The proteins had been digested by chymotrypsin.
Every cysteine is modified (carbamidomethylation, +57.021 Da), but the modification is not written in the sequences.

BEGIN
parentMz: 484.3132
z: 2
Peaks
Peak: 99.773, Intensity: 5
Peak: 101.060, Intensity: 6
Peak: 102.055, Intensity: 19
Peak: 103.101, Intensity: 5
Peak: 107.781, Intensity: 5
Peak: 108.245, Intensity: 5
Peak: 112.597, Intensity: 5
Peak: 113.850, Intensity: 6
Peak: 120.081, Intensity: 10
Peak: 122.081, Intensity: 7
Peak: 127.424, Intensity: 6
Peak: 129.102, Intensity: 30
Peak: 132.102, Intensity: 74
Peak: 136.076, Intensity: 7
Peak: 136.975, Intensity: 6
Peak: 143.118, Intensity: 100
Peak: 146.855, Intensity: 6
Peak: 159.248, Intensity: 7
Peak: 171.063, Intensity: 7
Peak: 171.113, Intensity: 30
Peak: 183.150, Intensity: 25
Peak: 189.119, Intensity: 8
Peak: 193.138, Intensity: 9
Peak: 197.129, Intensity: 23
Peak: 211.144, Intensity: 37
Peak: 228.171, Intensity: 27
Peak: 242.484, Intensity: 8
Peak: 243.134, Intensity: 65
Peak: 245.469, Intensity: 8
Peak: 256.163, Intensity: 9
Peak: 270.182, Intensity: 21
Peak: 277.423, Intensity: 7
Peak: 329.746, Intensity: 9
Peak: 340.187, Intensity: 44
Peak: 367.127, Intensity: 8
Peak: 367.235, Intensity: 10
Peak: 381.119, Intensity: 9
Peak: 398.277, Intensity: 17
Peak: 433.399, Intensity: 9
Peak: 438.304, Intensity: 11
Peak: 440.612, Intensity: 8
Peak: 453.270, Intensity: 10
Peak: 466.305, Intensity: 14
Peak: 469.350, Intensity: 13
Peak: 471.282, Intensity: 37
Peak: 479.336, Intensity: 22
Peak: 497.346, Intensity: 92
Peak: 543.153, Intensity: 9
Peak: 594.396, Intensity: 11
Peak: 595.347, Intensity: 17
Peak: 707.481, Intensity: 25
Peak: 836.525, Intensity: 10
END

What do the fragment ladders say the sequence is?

Precursor m/z = 484.3132, charge = 2+, neutral mass = 966.612 Da.

b fragments, read from the N-terminus, starting with one proton (1.007):
b2 171.113: +170.106 = a gap, perhaps A + V, or G + L/I
b3 270.182: +99.069 = V
b4 398.277: +128.095 = K
b5 497.346: +99.069 = V
b6 594.396: +97.050 = P
b7 707.481: +113.085 = L/I
b8 836.525: +129.044 = E
Last b ion to MH+ minus water: 113.08 = L/I

Putting the steps together: {170.106}VKVPLEL. This is not a full sequence. L is written for L/I.

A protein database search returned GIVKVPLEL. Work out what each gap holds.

Gap 170.106 -> GI (170.106)
The whole peptide comes to 966.611 Da, against 966.612 measured.

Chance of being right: 99%
Fragment assignments:
132.102 y1
471.282 y4
171.113 b2
270.182 b3
398.277 b4
497.346 b5
594.396 b6
707.481 b7
836.525 b8
243.134 y2-H2O
453.270 y4-H2O
479.336 b5-H2O
143.118 a2
469.350 a5
183.150 int(PL-CO)
197.129 int(VP)
211.144 int(PL)
228.171 int(VK)
340.187 int(PLE)
102.055 imm. E